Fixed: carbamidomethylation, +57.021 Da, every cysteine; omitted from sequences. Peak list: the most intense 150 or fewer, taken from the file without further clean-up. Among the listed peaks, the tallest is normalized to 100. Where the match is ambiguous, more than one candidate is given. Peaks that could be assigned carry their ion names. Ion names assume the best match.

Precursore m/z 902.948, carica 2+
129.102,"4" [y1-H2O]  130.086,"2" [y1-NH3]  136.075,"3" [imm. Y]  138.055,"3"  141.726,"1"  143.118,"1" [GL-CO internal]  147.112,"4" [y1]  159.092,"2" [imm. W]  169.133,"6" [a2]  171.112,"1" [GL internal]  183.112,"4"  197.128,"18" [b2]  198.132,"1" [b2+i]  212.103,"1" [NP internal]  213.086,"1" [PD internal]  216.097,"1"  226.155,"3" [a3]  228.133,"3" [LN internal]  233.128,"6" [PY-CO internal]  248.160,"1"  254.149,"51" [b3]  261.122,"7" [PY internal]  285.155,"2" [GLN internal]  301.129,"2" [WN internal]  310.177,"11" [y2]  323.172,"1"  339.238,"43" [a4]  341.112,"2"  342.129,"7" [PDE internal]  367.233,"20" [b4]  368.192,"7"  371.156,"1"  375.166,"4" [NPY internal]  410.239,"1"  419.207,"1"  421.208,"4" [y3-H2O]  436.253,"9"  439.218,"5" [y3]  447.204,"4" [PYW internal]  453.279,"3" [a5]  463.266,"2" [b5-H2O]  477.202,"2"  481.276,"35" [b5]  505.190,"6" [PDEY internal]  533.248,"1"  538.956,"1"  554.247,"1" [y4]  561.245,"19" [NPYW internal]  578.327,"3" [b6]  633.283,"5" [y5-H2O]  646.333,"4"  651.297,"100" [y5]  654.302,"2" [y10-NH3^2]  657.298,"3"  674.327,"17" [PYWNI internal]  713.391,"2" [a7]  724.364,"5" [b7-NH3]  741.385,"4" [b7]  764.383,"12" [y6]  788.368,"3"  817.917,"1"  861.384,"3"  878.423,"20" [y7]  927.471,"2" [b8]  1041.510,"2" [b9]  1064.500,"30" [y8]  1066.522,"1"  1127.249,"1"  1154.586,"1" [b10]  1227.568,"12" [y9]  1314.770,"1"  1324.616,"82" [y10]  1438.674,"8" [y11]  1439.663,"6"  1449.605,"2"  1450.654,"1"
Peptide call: [Delta:H(2)C(2)]-LGGLNPYWNIPDEYK
Reliability: probable
Also possible: n/a
Modifications: an acetaldehyde adduct on the N-terminus
Theoretical neutral mass: 1803.8832 Da
Explained intensity: 90%
Backbone bonds with an ion: 13 of 14
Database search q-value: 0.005
Protein match: Protein involved in gliding motility SprC (SAMN05444388_108160, A0A1M5RIS8)
Location: 410-424
Organism: Flavobacterium johnsoniae
Observed mass: 1803.881 Da
Order not shown by the fragments: L1-G2

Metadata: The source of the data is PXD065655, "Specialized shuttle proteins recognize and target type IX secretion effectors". The sample comes from Flavobacterium johnsoniae. Recorded for this sample: strain: CJ1827 (streptomycin-resistant derivative of ATCC 17061); material: cell lysate; medium: Casitone Yeast Extract (CYE); extract: anti-GFP co-immunoprecipitation after DSSO cross-linking. Proteolysis was carried out with trypsin. Data were collected on Q Exactive Plus. The peak lists were processed by MaxQuant, which moves fragments of known charge to their 1+ m/z.